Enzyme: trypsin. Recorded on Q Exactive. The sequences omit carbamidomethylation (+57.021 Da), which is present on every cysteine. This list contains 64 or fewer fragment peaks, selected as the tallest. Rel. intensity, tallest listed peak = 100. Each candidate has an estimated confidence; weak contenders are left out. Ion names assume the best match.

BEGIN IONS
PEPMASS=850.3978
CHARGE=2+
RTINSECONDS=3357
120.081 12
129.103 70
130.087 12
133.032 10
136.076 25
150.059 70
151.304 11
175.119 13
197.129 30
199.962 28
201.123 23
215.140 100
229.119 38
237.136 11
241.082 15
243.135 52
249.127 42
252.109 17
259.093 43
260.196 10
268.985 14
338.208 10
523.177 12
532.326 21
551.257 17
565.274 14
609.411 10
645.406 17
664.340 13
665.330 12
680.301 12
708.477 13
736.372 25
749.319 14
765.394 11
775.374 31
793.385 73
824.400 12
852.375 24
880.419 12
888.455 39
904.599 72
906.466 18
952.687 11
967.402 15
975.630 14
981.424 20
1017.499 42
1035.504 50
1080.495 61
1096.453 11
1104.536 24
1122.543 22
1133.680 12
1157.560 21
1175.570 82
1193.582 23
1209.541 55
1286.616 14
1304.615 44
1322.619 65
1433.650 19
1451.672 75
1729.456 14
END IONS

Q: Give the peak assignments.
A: 150.059 -> y1, 249.127 -> y2, 243.135 -> b2, 793.385 -> b7, 906.466 -> b8, 1035.504 -> b9, 1122.543 -> b10, 1193.582 -> b11, 1322.619 -> b12, 1451.672 -> b13, 338.208 -> b3-H2O, 775.374 -> b7-H2O, 888.455 -> b8-H2O, 1017.499 -> b9-H2O, 1104.536 -> b10-H2O, 1175.570 -> b11-H2O, 1304.615 -> b12-H2O, 1433.650 -> b13-H2O, 215.140 -> a2, 765.394 -> a7, 201.123 -> int(LD-CO), 229.119 -> int(LD), 241.082 -> int(EE-H2O), 259.093 -> int(EE)

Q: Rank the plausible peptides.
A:
1. EILDGQHLESAEEVM [firm]

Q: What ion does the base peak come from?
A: Peak m/z 215.140 -> a2: the first 2 residues (EI), charge 1+, minus CO.

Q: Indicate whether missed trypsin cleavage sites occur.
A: None were missed.